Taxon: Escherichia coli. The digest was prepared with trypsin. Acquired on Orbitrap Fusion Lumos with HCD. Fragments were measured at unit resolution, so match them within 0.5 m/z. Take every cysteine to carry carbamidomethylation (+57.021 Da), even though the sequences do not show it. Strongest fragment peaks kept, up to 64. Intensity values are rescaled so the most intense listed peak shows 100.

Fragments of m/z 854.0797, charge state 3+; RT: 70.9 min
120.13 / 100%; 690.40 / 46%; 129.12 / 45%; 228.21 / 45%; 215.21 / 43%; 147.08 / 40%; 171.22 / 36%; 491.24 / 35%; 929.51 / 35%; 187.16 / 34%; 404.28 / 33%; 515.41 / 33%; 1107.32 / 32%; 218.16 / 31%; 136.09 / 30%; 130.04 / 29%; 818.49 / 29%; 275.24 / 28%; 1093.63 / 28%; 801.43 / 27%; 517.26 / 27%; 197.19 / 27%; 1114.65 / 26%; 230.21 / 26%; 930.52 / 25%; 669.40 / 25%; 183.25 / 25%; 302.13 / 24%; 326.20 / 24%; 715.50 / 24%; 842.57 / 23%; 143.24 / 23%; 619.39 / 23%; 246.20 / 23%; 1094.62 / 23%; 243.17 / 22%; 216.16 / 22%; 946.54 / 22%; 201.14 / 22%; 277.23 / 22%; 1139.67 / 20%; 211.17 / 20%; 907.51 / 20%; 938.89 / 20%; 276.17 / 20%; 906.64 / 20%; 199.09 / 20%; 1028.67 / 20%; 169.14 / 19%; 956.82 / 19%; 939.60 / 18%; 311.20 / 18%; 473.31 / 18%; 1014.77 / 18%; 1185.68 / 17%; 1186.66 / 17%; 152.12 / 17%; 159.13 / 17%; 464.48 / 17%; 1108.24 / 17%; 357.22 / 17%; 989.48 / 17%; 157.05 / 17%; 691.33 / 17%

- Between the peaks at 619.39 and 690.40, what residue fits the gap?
  The residue mass of alanine (A) is 71.04, which matches the gap of 71.01.

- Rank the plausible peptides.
  ELTFNTDFGDLTLFQQAQSGEAK
Estimated probability: 0.99

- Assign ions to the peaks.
  - 120.13: imm F
- 129.12: y1-H2O
- 147.08: y1
- 201.14: y2-NH3
- 215.21: a2
- 218.16: y2
- 243.17: b2
- 246.20: y5^2+ or b4^2+
- 326.20: b3-H2O
- 404.28: y4
- 473.31: b4-H2O or y5-H2O
- 491.24: y5 or b4
- 619.39: y6
- 690.40: y7
- 691.33: y7 M+1
- 801.43: y8-NH3
- 818.49: y8
- 929.51: y9-NH3
- 930.52: y9-NH3 M+1
- 946.54: y9
- 1093.63: y10
- 1094.62: y10 M+1
- 1107.32: b20^2+

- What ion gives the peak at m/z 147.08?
  m/z 147.08 is due to y1, that is, the last residue (K), charge 1+.